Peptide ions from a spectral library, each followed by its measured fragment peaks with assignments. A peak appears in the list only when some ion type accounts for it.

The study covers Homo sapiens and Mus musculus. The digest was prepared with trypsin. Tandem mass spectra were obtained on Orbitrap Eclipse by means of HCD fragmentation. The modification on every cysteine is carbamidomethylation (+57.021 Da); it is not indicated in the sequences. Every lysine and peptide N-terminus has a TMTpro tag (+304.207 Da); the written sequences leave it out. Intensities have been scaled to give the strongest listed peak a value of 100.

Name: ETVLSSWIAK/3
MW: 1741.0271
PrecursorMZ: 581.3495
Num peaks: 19
159.0917 97 immonium W
246.1238 6 int SW-CO
274.1187 5 int SW
305.2147 16 intact tag
434.2573 17 b1
451.3202 55 y1
517.2941 6 b2-H2O
522.3574 100 y2
535.3049 32 b2
606.3791 11 a3
616.3624 9 b3-H2O
634.3732 79 b3
635.4413 25 y3
747.4570 37 b4
816.4782 18 b5-H2O
834.4890 18 b5
893.5252 6 a6
903.5095 46 b6-H2O
921.5203 19 b6
Certainty: 99%

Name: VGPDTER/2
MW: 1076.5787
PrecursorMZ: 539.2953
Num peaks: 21
158.0924 9 y1-NH3
175.1190 65 y1
213.0871 7 int PD
231.0976 8 int TE
270.1085 12 int GPD
287.1351 5 y2-NH3
304.1618 9 y2
305.2146 11 intact tag
371.1563 6 int GPDT
376.2882 15 a1
388.1830 7 y3-NH3
404.2832 32 b1
405.2094 100 y3
461.3045 23 b2
503.2098 7 y4-NH3
600.2625 7 y5-NH3
617.2890 7 y5
657.2839 23 y6-NH3
673.3838 34 b4
674.3102 20 y6
774.4313 7 b5
Certainty: 98%

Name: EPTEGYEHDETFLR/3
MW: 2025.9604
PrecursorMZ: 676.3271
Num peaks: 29
120.0807 8 immonium F
136.0756 56 immonium Y
175.1189 35 y1
253.0932 13 int HD
271.1765 8 y2-NH3
305.2146 17 intact tag
406.2623 17 a1
434.2572 100 b1
459.2278 24 y7^2
536.3193 28 y4
614.3470 17 b3-H2O
632.3576 21 b3
647.3514 9 y5-H2O
665.3619 59 y5
761.3997 16 b4
780.3882 77 y6
797.3622 11 y13^2
818.4212 47 b5
917.4471 61 y7
953.4893 11 a6
981.4841 14 b6
1028.4789 10 y8-H2O
1046.4897 32 y8
1110.5264 17 b7
1209.5529 10 y9
1266.5732 27 y10
1395.6165 12 y11
1496.6628 9 y12
1593.7141 22 y13
Certainty: 99%

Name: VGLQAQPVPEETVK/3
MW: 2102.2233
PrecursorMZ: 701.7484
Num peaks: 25
199.1078 26 int PE-CO
200.1031 15 int QA
227.1028 35 int PE
305.2148 17 intact tag
356.1456 21 int PEE
376.2883 8 a1
404.2834 34 b1
451.3205 96 y1
457.1930 11 int PEET
461.3048 83 b2
503.7910 17 y6^2
546.3943 17 a3
550.3890 37 y2
574.3889 100 b3
651.4367 40 y3
762.4686 8 y4-H2O
773.4841 57 b5
780.4786 28 y4
873.5477 15 a6
901.5426 98 b6
909.5211 13 y5
988.5637 8 y6-H2O
1006.5738 88 y6
1097.6637 10 b8
1202.6940 7 y8
Certainty: 99%